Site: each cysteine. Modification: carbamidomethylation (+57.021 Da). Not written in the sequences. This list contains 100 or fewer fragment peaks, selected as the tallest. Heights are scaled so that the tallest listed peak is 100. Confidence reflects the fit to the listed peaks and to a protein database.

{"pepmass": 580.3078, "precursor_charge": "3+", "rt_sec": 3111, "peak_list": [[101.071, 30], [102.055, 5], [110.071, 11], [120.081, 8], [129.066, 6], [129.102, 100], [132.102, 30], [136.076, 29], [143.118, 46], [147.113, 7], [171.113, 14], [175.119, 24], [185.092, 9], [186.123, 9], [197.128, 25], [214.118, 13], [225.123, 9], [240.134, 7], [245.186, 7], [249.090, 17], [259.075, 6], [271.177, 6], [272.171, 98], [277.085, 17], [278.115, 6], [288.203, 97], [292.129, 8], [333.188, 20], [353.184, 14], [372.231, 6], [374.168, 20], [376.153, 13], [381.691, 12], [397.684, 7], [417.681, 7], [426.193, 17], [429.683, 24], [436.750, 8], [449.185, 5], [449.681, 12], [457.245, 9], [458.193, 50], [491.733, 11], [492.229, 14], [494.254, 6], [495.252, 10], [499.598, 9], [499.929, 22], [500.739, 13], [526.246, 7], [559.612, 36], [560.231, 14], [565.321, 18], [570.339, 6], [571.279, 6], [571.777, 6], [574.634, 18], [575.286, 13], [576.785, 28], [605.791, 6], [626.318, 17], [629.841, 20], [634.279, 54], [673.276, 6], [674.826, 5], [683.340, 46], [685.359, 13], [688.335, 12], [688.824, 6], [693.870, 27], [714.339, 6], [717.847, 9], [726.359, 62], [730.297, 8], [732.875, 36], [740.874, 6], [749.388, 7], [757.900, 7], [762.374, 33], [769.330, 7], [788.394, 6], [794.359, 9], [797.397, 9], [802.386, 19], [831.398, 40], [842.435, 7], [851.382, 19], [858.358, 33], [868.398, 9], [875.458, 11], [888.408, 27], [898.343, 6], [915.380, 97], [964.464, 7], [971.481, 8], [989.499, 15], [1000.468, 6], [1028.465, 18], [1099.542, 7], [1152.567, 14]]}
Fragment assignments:
175.119  y1
288.203  y2
372.231  y6++
436.750  y7++
565.321  y9++
629.841  y10++
693.870  y11++
757.900  y12++
225.123  b2
353.184  b3
726.359  b12++
271.177  y2-NH3
685.359  y11-NH3++
749.388  y12-NH3++
717.847  b12-NH3++
197.128  a2
574.634  parent-NH3+++
101.071  immonium Q
102.055  immonium E
Assignment: [Gln->pyro-Glu]-QIQQEKEEAIRDIR - 99%
Molecular formula: C73H123N23O26
Calculated mass: 1737.9010 Da
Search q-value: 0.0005
From protein: ATP synthase subunit b (atpF, A0A139LI99)
Protein's organism: Bacteroides intestinalis
Neutral mass: 1737.902 Da
Probable co-eluting peptide: VAHAM[Oxidation]M[Oxidation]GQGII [z=2] - y1 132.102, b2 171.113, y2 245.186, b5 526.246, b6 673.276, b7 730.297, b8 858.358, b9 915.380, b10 1028.465

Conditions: The digesting enzyme was trypsin. The fragmentation method was HCD, and the measurements were made on Orbitrap Exploris 480.